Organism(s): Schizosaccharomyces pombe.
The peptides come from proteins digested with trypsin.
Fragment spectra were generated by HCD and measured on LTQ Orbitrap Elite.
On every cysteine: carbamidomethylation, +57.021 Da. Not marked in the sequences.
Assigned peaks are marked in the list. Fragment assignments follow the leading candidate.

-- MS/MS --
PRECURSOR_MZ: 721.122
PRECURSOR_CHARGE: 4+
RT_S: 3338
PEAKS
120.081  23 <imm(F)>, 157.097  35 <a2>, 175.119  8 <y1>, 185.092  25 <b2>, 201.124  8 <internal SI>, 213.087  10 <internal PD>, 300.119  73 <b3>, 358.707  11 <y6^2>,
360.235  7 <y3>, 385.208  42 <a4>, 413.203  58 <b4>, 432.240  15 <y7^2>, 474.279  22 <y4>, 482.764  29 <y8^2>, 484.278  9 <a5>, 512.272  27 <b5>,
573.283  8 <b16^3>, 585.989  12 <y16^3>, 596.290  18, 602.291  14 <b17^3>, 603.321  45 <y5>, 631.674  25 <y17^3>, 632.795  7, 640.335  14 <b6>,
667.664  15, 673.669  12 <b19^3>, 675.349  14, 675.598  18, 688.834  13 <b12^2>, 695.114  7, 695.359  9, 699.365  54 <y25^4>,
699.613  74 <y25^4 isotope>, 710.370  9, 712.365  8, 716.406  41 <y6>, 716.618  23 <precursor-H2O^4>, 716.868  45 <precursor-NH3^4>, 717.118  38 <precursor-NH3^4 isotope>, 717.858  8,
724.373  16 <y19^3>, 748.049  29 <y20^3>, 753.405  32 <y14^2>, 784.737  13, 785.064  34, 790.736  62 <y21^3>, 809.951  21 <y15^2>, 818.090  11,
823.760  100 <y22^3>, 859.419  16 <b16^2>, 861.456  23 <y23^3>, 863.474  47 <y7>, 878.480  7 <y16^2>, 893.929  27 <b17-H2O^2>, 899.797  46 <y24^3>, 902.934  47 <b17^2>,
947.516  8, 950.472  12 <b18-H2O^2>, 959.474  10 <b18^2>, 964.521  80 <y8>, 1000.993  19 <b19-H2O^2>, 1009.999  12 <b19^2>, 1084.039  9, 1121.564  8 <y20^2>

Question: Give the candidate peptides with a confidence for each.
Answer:
  SPDIVQAYDHHLGGINSITFLENGKR (confidence 0.99)